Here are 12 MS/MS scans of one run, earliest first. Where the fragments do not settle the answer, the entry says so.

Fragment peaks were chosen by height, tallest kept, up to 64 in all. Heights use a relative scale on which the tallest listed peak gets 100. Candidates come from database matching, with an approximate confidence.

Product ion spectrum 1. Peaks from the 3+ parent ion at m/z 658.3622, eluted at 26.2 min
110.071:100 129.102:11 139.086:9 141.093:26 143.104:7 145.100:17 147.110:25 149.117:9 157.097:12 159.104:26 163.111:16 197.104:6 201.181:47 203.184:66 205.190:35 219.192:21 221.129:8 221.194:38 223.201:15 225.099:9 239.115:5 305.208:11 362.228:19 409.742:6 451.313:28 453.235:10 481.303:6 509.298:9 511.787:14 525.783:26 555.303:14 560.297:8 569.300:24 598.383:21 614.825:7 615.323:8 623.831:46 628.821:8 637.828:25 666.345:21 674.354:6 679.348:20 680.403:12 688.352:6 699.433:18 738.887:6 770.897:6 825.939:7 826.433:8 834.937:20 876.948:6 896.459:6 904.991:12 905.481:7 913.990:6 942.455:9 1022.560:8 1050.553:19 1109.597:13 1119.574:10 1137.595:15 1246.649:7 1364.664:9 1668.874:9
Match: [+304.2054]-GFGRGGAE[+14.0157]SHTFK[+304.2054]
Confidence: 0.55
Could also be: [+304.2054]-GFGR[+14.0157]GGAESHTFK[+304.2054] (0.35); another sequence or form (0.10)
Same sequence; the site is what is uncertain.
Ions assigned, assuming the first: 110.071: imm(H), 451.313: y1, 525.783: b8++, 637.828: b10++, 569.300: b9++, 598.383: y2, 679.348: b11-H2O++, 362.228: b1, 1050.553: b8, 699.433: y3, 1137.595: b9, 1109.597: a9, 1119.574: b9-H2O, 509.298: b2, 1022.560: a8, 628.821: b10-H2O++, 560.297: b9-H2O++, 688.352: b11++, 481.303: a2, 409.742: y4-H2O++

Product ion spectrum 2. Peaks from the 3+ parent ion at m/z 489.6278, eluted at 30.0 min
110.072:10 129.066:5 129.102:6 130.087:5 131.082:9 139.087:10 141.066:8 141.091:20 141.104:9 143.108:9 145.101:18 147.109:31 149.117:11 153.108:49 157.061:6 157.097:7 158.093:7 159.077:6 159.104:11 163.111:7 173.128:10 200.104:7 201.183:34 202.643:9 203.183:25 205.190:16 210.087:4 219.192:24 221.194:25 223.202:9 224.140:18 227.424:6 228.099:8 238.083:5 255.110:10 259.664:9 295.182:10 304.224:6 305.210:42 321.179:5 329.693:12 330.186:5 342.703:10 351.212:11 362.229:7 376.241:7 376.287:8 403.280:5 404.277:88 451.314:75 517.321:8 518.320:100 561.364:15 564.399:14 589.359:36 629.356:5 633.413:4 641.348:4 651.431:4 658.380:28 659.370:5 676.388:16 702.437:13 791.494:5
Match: [+304.2054]-VNASAS[-18.0106]SLK[+304.2054]
Confidence: 0.70
Could also be: [+304.2054]-VNASASS[-18.0106]LK[+304.2054] (0.15); [+304.2054]-VNAS[-18.0106]ASSLK[+304.2054] (0.05)
Same sequence; the site is what is uncertain.
Ions assigned, assuming the first: 518.320: b2, 404.277: b1, 451.314: y1, 305.210: whole tag, 589.359: b3, 658.380: b4-H2O, 676.388: b4, 561.364: a3, 564.399: y2, 702.437: y4-H2O, 131.082: internal AS-CO, 376.287: a1, 141.066: internal AS[-18.0106], 228.099: internal SAS[-18.0106], 157.061: internal S[-18.0106]S, 159.077: internal AS, 129.066: internal S[-18.0106]S-CO, 659.370: b4-NH3, 791.494: y5, 633.413: y3-H2O, 651.431: y3, 210.087: internal SAS[-18.0106]-H2O

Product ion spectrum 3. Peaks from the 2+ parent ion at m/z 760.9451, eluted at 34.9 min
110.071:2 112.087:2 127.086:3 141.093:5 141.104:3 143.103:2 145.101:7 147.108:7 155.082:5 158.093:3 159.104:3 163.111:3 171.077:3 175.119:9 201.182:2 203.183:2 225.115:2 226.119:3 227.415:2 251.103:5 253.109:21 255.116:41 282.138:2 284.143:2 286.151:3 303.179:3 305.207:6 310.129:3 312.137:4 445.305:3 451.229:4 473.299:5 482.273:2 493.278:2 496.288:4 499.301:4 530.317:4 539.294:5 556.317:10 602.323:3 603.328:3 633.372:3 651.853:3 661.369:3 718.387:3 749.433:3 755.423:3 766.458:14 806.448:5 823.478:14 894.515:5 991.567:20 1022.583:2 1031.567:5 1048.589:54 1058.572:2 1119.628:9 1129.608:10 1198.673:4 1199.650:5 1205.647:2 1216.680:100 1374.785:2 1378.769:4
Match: [+304.2054]-PAGPAGPIGPVGAR
Confidence: 0.99
Protein match: Collagen type I alpha 1 chain (COL1A1, A0A452FHU9)
Species: Capra hircus
Ions assigned: 1048.589: y12, 991.567: y11, 823.478: y9, 766.458: y8, 556.317: y6, 1119.628: b10, 175.119: y1, 539.294: y6-NH3, 1031.567: y12-NH3, 473.299: b2, 894.515: y10, 806.448: y9-NH3, 530.317: b3, 499.301: y5, 496.288: y11++, 158.093: y1-NH3, 755.423: b6, 226.119: internal AGP, 445.305: a2, 303.179: y3, 286.151: y3-NH3, 749.433: y8-NH3, 112.087: imm(R-NH3), 493.278: internal PAGPIG, 482.273: y5-NH3, 1022.583: b9

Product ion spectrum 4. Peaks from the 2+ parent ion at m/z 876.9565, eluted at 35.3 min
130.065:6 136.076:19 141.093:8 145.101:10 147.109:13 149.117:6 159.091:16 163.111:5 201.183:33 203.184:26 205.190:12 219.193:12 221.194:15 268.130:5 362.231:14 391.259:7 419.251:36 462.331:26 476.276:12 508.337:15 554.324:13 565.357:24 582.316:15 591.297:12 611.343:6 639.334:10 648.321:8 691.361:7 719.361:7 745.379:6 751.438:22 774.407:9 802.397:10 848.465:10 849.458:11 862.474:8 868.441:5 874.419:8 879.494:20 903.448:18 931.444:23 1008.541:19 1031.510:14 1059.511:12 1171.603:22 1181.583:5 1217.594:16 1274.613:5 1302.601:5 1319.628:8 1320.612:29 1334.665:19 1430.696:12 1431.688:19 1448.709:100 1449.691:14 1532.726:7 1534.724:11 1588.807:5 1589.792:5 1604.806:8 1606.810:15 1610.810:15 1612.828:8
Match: unidentified

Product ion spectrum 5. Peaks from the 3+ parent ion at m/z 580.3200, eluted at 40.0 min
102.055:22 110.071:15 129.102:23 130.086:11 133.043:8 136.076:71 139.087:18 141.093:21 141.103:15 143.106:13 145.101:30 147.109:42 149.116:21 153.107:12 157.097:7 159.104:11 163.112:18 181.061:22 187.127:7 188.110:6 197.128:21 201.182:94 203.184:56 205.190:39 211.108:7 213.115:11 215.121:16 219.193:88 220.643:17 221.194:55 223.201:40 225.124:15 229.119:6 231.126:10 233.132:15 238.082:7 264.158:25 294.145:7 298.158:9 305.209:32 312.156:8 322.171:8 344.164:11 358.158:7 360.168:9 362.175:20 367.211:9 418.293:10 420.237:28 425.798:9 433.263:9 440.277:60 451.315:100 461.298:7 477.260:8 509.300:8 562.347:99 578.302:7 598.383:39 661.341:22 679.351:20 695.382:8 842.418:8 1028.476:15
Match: [+304.2054]-N[+0.9840]GTTYEGIFK[+304.2054]
Confidence: 0.99
Ions assigned: 451.315: y1, 136.076: imm(Y), 598.383: y2, 305.209: whole tag, 420.237: b1, 102.055: imm(E), 661.341: b4-H2O, 679.351: b4, 1028.476: b7, 842.418: b5, 477.260: b2, 578.302: b3

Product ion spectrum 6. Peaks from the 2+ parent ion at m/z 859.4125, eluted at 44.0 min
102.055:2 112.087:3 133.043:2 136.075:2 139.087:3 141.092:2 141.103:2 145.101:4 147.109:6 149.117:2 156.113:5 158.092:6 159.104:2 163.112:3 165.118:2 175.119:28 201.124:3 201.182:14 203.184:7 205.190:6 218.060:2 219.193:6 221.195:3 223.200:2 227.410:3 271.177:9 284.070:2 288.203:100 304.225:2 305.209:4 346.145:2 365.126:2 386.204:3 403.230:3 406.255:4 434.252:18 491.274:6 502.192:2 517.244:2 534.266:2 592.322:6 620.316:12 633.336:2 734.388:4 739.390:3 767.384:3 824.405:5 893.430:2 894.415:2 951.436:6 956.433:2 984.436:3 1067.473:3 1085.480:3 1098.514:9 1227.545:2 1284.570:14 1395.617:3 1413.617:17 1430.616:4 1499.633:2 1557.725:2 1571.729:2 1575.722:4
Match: not identified

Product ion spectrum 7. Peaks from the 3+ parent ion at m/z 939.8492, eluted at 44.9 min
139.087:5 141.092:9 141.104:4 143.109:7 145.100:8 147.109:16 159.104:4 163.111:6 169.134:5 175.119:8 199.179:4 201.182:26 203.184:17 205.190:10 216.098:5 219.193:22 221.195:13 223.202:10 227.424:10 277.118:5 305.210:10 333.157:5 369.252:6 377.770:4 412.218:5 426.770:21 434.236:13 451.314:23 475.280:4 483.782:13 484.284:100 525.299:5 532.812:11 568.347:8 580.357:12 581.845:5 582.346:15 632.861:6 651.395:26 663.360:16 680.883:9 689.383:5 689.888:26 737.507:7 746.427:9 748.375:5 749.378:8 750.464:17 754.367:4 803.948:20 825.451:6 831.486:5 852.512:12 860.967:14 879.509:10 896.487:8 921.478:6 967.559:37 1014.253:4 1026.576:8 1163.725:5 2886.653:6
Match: [+304.2054]-K[+304.2054]DDPVTNLN[+0.9840]NAFEVAEK[+304.2054]
Confidence: 0.95
Could also be: [+304.2054]-K[+304.2054]DDPVTNLNN[+0.9840]AFEVAEK[+304.2054] (0.05)
Same sequence; the site is what is uncertain.
Ions assigned, assuming the first: 484.284: b3++, 967.559: b3, 689.888: b7++, 651.395: y3, 451.314: y1, 426.770: b2++, 803.948: b9++, 750.464: y4, 582.346: b5++, 860.967: b10++, 580.357: y2, 532.812: b4++, 305.210: whole tag, 879.509: y5, 746.427: b8++, 680.883: b7-H2O++, 896.487: b11++, 1026.576: y6, 737.507: b1, 632.861: b6++, 369.252: b1++, 412.218: internal PVTN, 277.118: internal FE, 525.299: internal PVTNL, 216.098: internal TN, 475.280: b3-H2O++

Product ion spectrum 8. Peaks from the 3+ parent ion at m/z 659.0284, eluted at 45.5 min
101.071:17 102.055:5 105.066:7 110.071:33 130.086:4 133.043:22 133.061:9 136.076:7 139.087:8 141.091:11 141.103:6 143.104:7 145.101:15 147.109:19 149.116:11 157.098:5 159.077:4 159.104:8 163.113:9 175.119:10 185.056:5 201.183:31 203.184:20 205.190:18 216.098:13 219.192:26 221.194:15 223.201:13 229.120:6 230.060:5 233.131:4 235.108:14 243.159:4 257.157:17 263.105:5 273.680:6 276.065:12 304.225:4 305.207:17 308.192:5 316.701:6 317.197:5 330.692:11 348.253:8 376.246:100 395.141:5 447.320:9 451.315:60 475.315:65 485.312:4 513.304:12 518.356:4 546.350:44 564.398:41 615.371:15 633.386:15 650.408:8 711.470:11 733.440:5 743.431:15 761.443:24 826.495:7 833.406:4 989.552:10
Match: [+304.2054]-AVASQLDC[+57.0215]N[+0.9840]FLK[+304.2054]
Confidence: 0.98
Protein match: Proteasome 26S subunit, ATPase 6 (PSMC6, A0A8C2PIN2)
Species: Capra hircus
Ions assigned: 376.246: b1, 475.315: b2, 451.315: y1, 546.350: b3, 564.398: y2, 761.443: b5, 133.043: imm(C(cam)), 101.071: imm(Q), 615.371: b4-H2O, 633.386: b4, 743.431: b5-H2O, 216.098: internal SQ, 276.065: internal DC[+57.0215], 711.470: y3, 989.552: b7, 447.320: a2, 348.253: a1, 826.495: y4, 159.077: internal AS, 518.356: a3

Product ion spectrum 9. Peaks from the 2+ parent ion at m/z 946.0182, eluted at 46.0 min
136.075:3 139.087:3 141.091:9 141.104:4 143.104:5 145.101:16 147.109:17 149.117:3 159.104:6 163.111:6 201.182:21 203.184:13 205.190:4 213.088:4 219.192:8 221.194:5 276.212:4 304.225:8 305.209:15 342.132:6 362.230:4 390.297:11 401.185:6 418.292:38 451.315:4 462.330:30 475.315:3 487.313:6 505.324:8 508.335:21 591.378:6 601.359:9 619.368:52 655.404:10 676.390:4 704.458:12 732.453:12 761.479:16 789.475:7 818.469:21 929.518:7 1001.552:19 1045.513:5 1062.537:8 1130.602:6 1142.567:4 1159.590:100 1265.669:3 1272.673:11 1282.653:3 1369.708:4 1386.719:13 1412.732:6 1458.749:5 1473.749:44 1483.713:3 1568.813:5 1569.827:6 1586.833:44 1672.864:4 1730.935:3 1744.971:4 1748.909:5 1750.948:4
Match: [+304.2054]-ISNIPD[+57.0215]EYFK[+304.2054]
Confidence: 0.65
Could also be: another sequence or form (0.35)
Ions assigned: 1159.590: y6, 619.368: b3, 1473.749: y9, 418.292: b1, 1001.552: b6, 305.209: whole tag, 1386.719: y8, 704.458: a4, 732.453: b4, 1272.673: y7, 390.297: a1, 601.359: b3-H2O, 1062.537: y5, 505.324: b2, 487.313: b2-H2O, 591.378: a3, 1130.602: b7, 1045.513: y5-NH3, 451.315: y1, 1142.567: y6-NH3, 136.075: imm(Y)

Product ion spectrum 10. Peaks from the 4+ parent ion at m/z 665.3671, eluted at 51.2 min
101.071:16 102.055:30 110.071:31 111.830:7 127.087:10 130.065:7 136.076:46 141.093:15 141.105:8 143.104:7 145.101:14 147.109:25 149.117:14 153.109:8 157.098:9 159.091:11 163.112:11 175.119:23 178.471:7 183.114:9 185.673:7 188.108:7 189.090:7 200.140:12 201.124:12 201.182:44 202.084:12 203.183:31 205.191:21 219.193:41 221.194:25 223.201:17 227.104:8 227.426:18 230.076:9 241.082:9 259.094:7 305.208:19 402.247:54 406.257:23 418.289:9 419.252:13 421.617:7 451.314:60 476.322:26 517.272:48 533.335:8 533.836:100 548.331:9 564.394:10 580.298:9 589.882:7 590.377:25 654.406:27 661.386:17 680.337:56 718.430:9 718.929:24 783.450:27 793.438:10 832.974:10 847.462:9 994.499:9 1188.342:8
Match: [+304.2054]-TIK[+304.2054]DLQEEVSNLYN[+0.9840]NIR
Confidence: 0.98
Ions assigned: 533.836: b4++, 680.337: y5, 402.247: y3, 517.272: y4, 136.076: imm(Y), 102.055: imm(E), 654.406: b6++, 783.450: b8++, 476.322: b3++, 590.377: b5++, 718.929: b7++, 175.119: y1, 406.257: b1, 101.071: imm(Q), 832.974: b9++, 994.499: y8, 241.082: internal EE-H2O, 548.331: internal K[+304.2054]D, 230.076: internal N[+0.9840]N, 259.094: internal EE

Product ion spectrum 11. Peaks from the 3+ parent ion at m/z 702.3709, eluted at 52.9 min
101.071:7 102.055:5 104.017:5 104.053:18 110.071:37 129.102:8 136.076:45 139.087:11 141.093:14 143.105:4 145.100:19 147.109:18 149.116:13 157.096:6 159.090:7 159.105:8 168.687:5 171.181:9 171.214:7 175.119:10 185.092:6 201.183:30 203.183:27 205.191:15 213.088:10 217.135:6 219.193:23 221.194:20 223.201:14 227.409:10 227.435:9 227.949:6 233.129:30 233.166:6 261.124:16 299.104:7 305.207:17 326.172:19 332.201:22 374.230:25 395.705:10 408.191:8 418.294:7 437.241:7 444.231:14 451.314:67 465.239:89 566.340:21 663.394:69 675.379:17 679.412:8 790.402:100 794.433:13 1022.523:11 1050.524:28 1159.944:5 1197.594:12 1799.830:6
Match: [+304.2054]-C[+57.0215]PLDPYFIMPDK[+304.2054] with an M+1 precursor
Confidence: 0.99
Ions assigned: 790.402: b4, 465.239: b1, 663.394: y3, 451.314: y1, 136.076: imm(Y), 233.129: internal PY-CO, 1050.524: b6, 332.201: y3++, 566.340: y2, 326.172: internal PLD, 104.053: imm(M), 675.379: b3, 261.124: internal PY, 794.433: y4, 1197.594: b7, 1022.523: a6, 213.088: internal DP, 408.191: internal PYF, 437.241: a1, 185.092: internal DP-CO

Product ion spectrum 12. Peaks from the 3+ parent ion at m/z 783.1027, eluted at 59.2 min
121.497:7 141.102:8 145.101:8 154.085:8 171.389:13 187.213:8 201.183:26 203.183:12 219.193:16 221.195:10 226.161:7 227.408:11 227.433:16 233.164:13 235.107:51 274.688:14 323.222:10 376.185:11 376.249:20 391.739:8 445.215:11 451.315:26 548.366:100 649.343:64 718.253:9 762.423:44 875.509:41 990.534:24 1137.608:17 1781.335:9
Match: [+304.2054]-AGTDLLN[+0.9840]FLSSFIDPK[+304.2054]
Confidence: 0.80
Could also be: another sequence or form (0.20)
Ions assigned: 548.366: y2, 649.343: b4, 235.107: internal SF, 762.423: b5, 875.509: b6, 451.315: y1, 990.534: b7, 376.249: b1, 1137.608: b8, 274.688: y2++, 376.185: internal LN[+0.9840]F, 226.161: y1++

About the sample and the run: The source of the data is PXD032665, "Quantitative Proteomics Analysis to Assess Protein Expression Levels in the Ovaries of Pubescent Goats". Taxonomy: Capra hircus. Experimental condition: strain: Anhui white goat; material: ovary; itraq mix: prepubertal and pubertal ovaries. The proteins underwent trypsin digestion. Instrument = Q Exactive HF.